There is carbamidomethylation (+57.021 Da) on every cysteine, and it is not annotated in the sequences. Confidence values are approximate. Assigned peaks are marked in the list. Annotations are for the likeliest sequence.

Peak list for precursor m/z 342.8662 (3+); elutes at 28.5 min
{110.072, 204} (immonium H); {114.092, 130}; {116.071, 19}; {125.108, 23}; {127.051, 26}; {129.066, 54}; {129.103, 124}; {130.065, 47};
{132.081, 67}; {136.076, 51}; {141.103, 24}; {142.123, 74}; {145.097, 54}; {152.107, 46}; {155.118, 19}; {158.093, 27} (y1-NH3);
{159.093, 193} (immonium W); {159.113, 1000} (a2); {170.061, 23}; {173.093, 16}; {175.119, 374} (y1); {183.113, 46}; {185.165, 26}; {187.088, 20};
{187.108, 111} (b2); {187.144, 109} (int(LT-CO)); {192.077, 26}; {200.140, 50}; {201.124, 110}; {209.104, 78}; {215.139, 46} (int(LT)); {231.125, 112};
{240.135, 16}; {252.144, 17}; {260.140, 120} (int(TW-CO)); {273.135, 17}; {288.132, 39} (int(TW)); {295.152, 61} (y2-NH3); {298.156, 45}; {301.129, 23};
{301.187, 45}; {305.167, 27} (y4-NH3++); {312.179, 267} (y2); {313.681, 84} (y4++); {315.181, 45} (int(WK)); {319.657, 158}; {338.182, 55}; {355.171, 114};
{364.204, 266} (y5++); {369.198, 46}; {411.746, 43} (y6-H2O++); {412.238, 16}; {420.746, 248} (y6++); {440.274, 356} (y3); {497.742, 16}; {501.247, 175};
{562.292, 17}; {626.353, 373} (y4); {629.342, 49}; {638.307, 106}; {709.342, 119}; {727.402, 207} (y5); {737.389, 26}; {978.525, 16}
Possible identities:
1) SVLTWKHR | 99%
Calculated mass: 1025.5770 Da; Precursor neutral mass: 1025.577 Da

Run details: The sample originates from Homo sapiens. Digestion: trypsin. MS2 fragmentation method: HCD.